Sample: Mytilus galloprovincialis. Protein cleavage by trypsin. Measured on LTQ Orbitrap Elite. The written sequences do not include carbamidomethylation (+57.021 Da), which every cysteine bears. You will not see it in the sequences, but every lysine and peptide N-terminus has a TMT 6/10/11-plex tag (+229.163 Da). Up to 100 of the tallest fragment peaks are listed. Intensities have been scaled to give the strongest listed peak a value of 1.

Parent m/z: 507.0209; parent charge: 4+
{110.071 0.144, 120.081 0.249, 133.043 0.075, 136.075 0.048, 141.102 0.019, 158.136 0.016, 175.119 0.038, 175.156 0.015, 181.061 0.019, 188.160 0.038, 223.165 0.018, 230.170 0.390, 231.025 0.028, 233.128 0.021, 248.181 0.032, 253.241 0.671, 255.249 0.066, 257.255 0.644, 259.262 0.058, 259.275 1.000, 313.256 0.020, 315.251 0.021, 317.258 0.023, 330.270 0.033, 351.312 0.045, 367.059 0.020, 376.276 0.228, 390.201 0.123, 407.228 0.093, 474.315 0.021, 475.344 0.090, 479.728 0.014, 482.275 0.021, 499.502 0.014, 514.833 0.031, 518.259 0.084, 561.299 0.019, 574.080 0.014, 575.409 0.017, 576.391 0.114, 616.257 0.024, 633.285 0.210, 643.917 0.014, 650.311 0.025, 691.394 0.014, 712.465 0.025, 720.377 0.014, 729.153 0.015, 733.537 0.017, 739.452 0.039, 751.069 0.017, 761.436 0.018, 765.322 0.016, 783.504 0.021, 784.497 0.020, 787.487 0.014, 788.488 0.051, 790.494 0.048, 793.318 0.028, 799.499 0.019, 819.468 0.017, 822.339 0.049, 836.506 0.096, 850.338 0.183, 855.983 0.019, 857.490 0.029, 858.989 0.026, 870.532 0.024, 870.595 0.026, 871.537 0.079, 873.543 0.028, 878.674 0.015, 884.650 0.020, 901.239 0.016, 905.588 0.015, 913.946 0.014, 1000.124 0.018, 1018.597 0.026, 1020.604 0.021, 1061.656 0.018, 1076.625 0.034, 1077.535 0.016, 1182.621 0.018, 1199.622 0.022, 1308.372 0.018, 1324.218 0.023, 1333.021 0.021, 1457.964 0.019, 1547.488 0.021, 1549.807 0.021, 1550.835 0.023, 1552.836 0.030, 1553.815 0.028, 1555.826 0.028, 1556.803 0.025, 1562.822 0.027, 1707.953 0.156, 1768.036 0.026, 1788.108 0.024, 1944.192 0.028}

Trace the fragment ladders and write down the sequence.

The precursor sits at m/z 507.0209 with charge 4+, so the neutral mass is 2024.054 Da.

y ladder (C-terminus first), start = water + proton (19.018):
y1 376.276: +357.258 = K(+229.16)
y2 733.537: +357.261 = K(+229.16)
y3 870.595: +137.058 = H
Last y -> MH+ (whole peptide): 1154.47 = an unassigned stretch

With a proton (1.007) as the starting point, the b ladder from the N-terminus reads:
b1 390.201: +389.194 = C(+57.02) with the terminal +229.16
b2 518.259: +128.058 = Q
b3 633.285: +115.026 = D
b4 793.318: +160.033 = C(+57.02)
b5 850.338: +57.020 = G

Given the precursor mass, the b ion at 850.338 and the y ion at 870.595 break bonds that are 305.14 apart: an unassigned stretch

Together the steps give CQDCG[gap 305.14]HKK, with each open stretch written as its mass.

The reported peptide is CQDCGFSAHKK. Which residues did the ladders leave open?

- FSA: calculated 305.138, observed 305.14
Peptide mass: 2024.054 Da (calculated).

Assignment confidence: very strong
Peak annotations:
- imm H, 110.07
- imm F, 120.08
- imm C(cam), 133.04
- intact tag, 230.17
- y1+, 376.28
- b1+, 390.20
- y5++, 514.83
- b2+, 518.26
- b3-NH3+, 616.26
- b3+, 633.29
- y2+, 733.54
- a4+, 765.32
- b4+, 793.32
- a5+, 822.34
- b5+, 850.34
- y3+, 870.60